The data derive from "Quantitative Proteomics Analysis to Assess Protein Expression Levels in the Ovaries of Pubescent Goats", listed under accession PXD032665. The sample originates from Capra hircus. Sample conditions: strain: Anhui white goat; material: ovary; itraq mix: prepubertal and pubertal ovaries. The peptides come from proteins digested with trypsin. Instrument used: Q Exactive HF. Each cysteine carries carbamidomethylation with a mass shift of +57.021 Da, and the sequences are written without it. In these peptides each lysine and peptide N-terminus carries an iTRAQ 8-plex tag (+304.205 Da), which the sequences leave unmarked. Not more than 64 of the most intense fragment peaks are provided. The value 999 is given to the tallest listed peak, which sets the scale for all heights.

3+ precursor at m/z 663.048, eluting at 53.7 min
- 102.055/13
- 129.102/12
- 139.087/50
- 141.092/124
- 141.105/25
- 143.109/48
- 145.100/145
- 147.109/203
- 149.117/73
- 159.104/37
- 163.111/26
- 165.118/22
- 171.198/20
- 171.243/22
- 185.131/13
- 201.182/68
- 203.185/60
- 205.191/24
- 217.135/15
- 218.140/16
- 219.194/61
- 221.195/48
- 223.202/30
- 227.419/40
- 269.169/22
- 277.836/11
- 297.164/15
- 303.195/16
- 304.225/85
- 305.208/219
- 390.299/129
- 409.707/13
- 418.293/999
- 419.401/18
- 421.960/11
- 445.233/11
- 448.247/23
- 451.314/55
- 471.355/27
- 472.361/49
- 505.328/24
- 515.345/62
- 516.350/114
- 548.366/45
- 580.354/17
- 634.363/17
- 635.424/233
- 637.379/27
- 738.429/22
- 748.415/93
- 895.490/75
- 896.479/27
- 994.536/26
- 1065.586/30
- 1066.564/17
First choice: TVENFVALATGEK (good, 90%)
Modified residues: only the fixed ones | Chemical formula: C75[13C]14H147N21[15N]2O27 | Calculated mass: 1986.1247 Da | Cleavages seen: 10 of 12 | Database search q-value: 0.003 | Protein: Peptidyl-prolyl cis-trans isomerase (PPIC, A0A452ENM1) | Observed mass: 1986.122 Da
Explained peaks: [(451.314, "y1"), (580.354, "y2"), (637.379, "y3"), (738.429, "y4"), (505.328, "b2"), (634.363, "b3"), (748.415, "b4"), (895.490, "b5"), (994.536, "b6"), (1065.586, "b7"), (102.055, "E immonium")]